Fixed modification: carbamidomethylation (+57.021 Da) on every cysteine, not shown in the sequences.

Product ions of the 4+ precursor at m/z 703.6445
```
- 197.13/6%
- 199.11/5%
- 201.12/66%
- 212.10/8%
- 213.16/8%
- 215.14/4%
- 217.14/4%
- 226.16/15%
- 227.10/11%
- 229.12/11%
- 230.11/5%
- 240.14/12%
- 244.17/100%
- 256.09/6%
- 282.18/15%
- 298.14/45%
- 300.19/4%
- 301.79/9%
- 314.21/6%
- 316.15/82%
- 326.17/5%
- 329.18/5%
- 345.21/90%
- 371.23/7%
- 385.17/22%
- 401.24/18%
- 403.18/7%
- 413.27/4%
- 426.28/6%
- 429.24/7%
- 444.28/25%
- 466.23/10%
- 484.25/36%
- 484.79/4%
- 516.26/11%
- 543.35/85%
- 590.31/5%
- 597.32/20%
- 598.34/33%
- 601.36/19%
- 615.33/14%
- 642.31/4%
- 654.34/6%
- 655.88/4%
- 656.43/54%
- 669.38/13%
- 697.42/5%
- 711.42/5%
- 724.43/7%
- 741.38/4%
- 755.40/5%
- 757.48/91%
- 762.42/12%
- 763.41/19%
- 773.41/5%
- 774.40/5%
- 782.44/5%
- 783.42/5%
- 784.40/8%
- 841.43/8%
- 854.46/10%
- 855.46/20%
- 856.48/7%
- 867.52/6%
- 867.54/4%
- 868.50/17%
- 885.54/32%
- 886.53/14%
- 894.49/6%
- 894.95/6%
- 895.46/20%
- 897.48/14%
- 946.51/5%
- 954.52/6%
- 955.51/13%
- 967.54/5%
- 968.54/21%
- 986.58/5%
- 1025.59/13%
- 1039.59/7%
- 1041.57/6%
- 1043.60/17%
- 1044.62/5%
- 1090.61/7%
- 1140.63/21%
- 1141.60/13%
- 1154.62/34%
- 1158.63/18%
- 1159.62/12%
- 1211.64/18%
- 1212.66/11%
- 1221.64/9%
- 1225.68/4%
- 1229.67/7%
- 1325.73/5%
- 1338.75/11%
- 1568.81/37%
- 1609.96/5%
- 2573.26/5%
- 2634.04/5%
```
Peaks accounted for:
* 244.17 = y2 +PK
* 345.21 = y3 +T
* 444.28 = y4 +V
* 543.35 = y5 +V
* 656.43 = y6 +I
* 757.48 = y7 +T
* 885.54 = y8 +Q
* 986.58 = y9 +T
* 1043.60 = y10 +G
* 1158.63 = y11 +D
* 1229.67 = y12 +A
* 201.12 = b2 +LS
* 316.15 = b3 +D
* 429.24 = b4 +L
* 516.26 = b5 +S
* 615.33 = b6 +V
* 773.41 = b8 +GT
* 1338.75 = b14
* 226.16 = y2-H2O
* 426.28 = y4-H2O
* 867.54 = y8-H2O
* 868.50 = y8-NH3
* 484.79 = y9-H2O++
* 1025.59 = y10-H2O
* 1140.63 = y11-H2O
* 1141.60 = y11-NH3
* 1211.64 = y12-H2O
* 1212.66 = y12-NH3
* 1325.73 = y13-NH3
* 1090.61 = y22-NH3++
* 298.14 = b3-H2O
* 597.32 = b6-H2O
* 654.34 = b7-H2O
* 755.40 = b8-H2O
* 854.46 = b9-H2O
* 967.54 = b10-H2O
* 783.42 = b16-NH3++
* 955.51 = b20-NH3++
* 1225.68 = b25-NH3++
* 401.24 = a4
* 197.13 = int(TI-H2O)
* 199.11 = int(TP)
* 212.10 = int(TQ-H2O)
* 213.16 = int(VI)
* 215.14 = int(TI)
* 229.12 = int(DL)
* 230.11 = int(TQ)
* 282.18 = int(LSV-H2O)
* 300.19 = int(LSV)
* 314.21 = int(TVI)
* 371.23 = int(GTVI)
* 403.18 = int(SDLS)
* 413.27 = int(TIVV)
Putative peptide: LSDLSVGTVIKGPAMLADGTQTIVVTPK
Estimated probability: 99%
Calculated monoisotopic mass: 2810.5463 Da | Explained intensity: 67% | Backbone bonds with an ion: 18 of 27 | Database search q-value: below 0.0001 | Protein's organism: Sordaria macrospora | Precursor neutral mass: 2810.549 Da | Order not shown by the fragments: L1-S2, G7-T8, V9-A14, M15-L16, P27-K28

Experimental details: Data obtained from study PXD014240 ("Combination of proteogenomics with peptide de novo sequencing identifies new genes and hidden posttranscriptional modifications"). The sample material stems from Sordaria macrospora. Conditions of this sample: strain: R19027 (wild type); genotype: wild type; genome: PRJNA391581; material: mycelium; time: 7 days; medium: BMM liquid medium; method: trypsin digestion, pH 8. The proteins were cleaved with trypsin.